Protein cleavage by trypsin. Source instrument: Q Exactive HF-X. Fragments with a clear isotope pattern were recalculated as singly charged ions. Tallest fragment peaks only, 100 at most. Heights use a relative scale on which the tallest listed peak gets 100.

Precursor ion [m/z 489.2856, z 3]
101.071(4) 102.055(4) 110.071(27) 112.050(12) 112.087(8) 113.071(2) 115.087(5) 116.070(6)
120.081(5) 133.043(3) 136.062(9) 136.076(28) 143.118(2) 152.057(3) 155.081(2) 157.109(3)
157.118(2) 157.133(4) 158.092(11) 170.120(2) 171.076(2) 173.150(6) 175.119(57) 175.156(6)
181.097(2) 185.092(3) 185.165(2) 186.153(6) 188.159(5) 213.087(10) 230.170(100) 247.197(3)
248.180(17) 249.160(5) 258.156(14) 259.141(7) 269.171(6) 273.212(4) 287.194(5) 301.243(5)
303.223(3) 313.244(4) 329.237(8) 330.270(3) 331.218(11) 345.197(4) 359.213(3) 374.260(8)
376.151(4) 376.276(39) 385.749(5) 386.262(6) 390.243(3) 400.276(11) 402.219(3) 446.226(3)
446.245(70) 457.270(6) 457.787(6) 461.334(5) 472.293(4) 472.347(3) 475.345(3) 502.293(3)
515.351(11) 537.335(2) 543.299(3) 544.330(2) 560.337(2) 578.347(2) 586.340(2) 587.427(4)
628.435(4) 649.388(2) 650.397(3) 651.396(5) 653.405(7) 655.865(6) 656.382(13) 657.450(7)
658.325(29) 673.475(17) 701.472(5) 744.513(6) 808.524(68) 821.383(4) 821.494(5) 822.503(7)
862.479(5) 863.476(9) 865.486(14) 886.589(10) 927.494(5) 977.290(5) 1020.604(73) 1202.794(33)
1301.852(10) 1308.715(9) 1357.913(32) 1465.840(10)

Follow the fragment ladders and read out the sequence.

Charge 3+ and m/z 489.2856 put the neutral mass of the precursor at 1464.835 Da.

With water plus a proton (19.018) as the starting point, the y ladder from the C-terminus reads:
y1 175.119: +156.101 = R
y? 808.524: +633.405 = a gap, not read here
y? 1020.604: +212.080 = tentatively D + P, order unknown
Gap from the last y ion to MH+: 445.24 = tentatively D + T, or E + S, after taking off the terminal +229.16, order unknown

b series, read from the N-terminus, starting from a proton (1.007):
b1 331.218: +330.211 = T with the terminal +229.16
b2 446.245: +115.027 = D
b3 543.299: +97.054 = P
b4 658.325: +115.026 = D
b5 821.383: +163.058 = Y
Step from the last b ion to MH+ less water: 626.45 = a gap, not read here

Across the two ladders, b 821.383 to the complement of y 175.119: 470.35 = tentatively K(+229.16) + L/I, order unknown

These steps get as far as (+229.16)-TDPDY[470.35 Da]R, leaving the gaps open.

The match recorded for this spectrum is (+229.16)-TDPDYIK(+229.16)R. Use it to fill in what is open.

- IK(+229.16): calculated 470.342, observed 470.35
Peptide mass: 1464.834 Da (calculated).

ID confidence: secure
Fragment matches:
| m/z | ion |
|---|---|
| 175.119 | y1 |
| 808.524 | y4 |
| 1020.604 | y6 |
| 331.218 | b1 |
| 446.245 | b2 |
| 543.299 | b3 |
| 658.325 | b4 |
| 821.383 | b5 |
| 157.109 | y1-H2O |
| 158.092 | y1-NH3 |
| 515.351 | y2-NH3 |
| 628.435 | y3-NH3 |
| 502.293 | y6-NH3 2+ |
| 303.223 | a1 |
| 1465.840 | precursor |
| 376.151 | internal PDY |
| 112.087 | immonium R-NH3 |
| 136.076 | immonium Y |
| 230.170 | tag ion |